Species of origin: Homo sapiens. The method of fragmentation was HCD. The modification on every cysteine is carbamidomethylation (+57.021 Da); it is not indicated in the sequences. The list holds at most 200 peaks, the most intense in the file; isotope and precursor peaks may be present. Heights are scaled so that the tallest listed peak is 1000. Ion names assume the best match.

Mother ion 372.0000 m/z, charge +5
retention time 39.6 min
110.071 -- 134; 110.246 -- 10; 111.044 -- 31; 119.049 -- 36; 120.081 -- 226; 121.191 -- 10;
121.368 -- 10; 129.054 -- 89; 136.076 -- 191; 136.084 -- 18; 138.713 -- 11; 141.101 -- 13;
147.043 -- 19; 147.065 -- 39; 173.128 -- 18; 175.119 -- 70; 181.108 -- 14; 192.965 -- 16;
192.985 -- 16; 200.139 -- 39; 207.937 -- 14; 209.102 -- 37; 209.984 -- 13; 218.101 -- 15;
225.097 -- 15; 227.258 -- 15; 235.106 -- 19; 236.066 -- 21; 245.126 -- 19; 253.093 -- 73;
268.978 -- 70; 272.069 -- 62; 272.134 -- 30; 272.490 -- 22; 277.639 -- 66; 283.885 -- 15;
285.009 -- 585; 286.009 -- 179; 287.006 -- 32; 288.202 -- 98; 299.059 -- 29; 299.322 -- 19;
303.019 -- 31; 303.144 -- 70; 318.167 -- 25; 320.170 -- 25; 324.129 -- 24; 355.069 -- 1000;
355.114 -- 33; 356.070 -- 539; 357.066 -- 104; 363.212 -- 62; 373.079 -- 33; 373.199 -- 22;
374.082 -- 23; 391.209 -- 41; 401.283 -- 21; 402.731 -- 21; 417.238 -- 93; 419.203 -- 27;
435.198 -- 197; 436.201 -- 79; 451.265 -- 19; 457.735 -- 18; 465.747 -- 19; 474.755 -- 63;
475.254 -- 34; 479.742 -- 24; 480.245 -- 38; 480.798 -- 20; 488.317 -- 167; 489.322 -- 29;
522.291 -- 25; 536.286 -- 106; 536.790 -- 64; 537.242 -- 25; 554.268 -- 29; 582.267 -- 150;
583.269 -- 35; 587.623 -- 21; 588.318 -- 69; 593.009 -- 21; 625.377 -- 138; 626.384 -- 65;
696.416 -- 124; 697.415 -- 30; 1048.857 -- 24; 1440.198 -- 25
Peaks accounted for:
mz,ion
175.119,y_1
288.202,y_2
401.283,y_3
488.317,y_4
625.377,y_5
696.416,y_6
417.238,y_7^2
474.755,y_8^2
588.318,y_10^2
320.170,b_2
435.198,b_3
218.101,b_3^2
582.267,b_4
465.747,y_8-H2O^2
522.291,y_9-H2O^2
303.144,b_2-NH3
554.268,a_4
324.129,DHA internal
419.203,RDF internal
451.265,HSLL internal
110.071,imm H
120.081,imm F
136.076,imm Y
436.201,b_3 iso1
475.254,y_8^2 iso1
489.322,y_4 iso1
583.269,b_4 iso1
626.384,y_5 iso1
697.415,y_6 iso1
Best candidate: YRDFVNLDHAHSLLR (prob. 90%)
Modifications: none
Elemental formula: C83H126N26O23
Calculated mass: 1854.9489 Da
Share of listed intensity explained: 36%
Cleavages seen: 12 of 14
From protein: Programmed cell death protein 2-like (PDCD2L, Q9BRP1)
Taxon: Homo sapiens
Neutral mass: 1854.964 Da
Residues the ladder does not order: Y1-R2, N6-L7